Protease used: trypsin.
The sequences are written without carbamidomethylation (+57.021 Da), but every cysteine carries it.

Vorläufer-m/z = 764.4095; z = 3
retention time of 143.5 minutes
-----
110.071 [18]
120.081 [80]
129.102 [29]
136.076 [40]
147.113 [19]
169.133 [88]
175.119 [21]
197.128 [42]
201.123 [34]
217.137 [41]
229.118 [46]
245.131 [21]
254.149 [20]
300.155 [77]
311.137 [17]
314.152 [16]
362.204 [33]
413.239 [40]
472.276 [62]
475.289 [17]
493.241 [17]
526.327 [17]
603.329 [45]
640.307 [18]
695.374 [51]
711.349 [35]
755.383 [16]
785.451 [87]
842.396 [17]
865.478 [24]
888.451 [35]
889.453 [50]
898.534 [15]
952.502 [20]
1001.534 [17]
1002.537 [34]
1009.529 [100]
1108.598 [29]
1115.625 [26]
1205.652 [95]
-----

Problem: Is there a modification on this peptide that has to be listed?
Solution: The answer is no.

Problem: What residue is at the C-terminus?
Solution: The residue is lysine (K).

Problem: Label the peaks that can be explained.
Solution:
ion	m/z
y1 +K	147.11
y4 +AGS	362.20
y5 +I	475.29
y7 +GY	695.37
y9 +GL	865.48
y10 +S	952.50
y11 +G	1009.53
y12 +V	1108.60
y13 +P	1205.65
y13++	603.33
b2 +ML	245.13
b6	755.38
y1-H2O	129.10
b3-H2O	314.15
a2	217.14
PV-CO internal	169.13
PV internal	197.13
LS internal	201.12
PVG internal	254.15
FY internal	311.14
imm(F)	120.08
imm(Y)	136.08

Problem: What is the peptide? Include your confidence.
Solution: MLSIFYFAIPVGSGLGYIAGSK
Match confidence: 0.99
Other possibilities: none
Another precursor seems to contribute: DLAILLGMLDPVEK (2+, m/z 763.93): b2 229.12, b3 300.16, b4 413.24, y4 472.28, b5 526.33, y8 888.45, y9 1001.53